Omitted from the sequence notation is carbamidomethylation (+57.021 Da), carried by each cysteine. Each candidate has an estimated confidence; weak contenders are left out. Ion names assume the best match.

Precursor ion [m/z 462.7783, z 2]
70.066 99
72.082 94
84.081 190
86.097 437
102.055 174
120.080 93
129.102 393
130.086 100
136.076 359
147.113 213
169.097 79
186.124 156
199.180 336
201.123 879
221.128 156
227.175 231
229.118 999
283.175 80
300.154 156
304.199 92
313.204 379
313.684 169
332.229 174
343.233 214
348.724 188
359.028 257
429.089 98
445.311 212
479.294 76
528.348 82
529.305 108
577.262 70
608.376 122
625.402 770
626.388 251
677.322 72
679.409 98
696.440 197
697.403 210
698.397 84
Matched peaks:
* 147.113 = y1 +K
* 343.233 = y3 +PV
* 528.348 = y5 +GK
* 625.402 = y6 +P
* 313.204 = y6^2+
* 696.440 = y7 +A
* 348.724 = y7^2+
* 229.118 = b2 +DL
* 300.154 = b3 +A
* 129.102 = y1-H2O
* 130.086 = y1-NH3
* 608.376 = y6-NH3
* 679.409 = y7-NH3
* 201.123 = a2
* 169.097 = int. AP
* 186.124 = int. GK
* 283.175 = int. PGK
* 479.294 = int. PGKPV
* 70.066 = Imm-P
* 72.082 = Imm-V
* 84.081 = Imm-K-NH3
* 86.097 = Imm-L/I
ID: DLAPGKPVK (confidence 99%)
Elemental formula: C42H73N11O12; Calculated mass: 923.5440 Da; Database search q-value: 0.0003; Observed mass: 923.542 Da; Residues the ladder does not order: D1-L2, G5-K6, P7-V8

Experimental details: Taxon: Nasonia vitripennis. Enzyme: trypsin. Instrument | Q Exactive HF.